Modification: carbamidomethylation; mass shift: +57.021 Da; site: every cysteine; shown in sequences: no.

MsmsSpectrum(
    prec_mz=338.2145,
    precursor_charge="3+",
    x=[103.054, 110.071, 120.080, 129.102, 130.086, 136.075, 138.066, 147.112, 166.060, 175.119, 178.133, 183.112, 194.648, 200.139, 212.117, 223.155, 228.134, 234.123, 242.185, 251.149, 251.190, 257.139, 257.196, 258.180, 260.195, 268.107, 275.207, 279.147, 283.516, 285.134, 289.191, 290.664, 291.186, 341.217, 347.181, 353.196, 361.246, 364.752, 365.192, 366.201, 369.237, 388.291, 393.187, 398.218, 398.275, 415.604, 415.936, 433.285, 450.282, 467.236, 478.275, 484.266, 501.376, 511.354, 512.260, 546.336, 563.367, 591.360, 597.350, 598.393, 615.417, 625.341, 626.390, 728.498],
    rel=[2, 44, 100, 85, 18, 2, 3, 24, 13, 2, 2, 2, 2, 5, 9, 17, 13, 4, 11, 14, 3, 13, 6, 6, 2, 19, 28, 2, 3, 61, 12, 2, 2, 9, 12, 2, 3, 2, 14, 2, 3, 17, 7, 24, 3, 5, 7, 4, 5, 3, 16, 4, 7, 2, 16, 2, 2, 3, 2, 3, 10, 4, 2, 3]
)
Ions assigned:
mz,ion
147.112,y1 +K
275.207,y2 +K
388.291,y3 +L
194.648,y3++
501.376,y4 +L
251.190,y4++
615.417,y5 +N
728.498,y6 +I
364.752,y6++
433.285,y7++ +H
289.191,y7+++
285.134,b2 +FH
398.218,b3 +I
512.260,b4 +N
625.341,b5 +L
129.102,y1-H2O
130.086,y1-NH3
257.196,y2-H2O
258.180,y2-NH3
598.393,y5-NH3
257.139,a2
484.266,a4
597.350,a5
200.139,int IN-CO
223.155,int HI-CO
228.134,int IN
242.185,int LK
251.149,int HI
341.217,int INL
365.192,int HIN
478.275,int HINL
110.071,imm(H)
120.080,imm(F)
Candidates, best first: {"FHINLLKK": 0.99}
Modifications: none
Calculated monoisotopic mass: 1011.6229 Da
Precursor error: -1.2 ppm
Intensity explained: 82%
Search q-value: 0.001

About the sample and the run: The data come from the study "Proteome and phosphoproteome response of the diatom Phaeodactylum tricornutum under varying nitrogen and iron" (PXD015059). Sample conditions: organism: Phaeodactylum tricornutum; material: cells. Enzyme used for proteolysis: trypsin. Note that the instrument was LTQ Orbitrap Velos.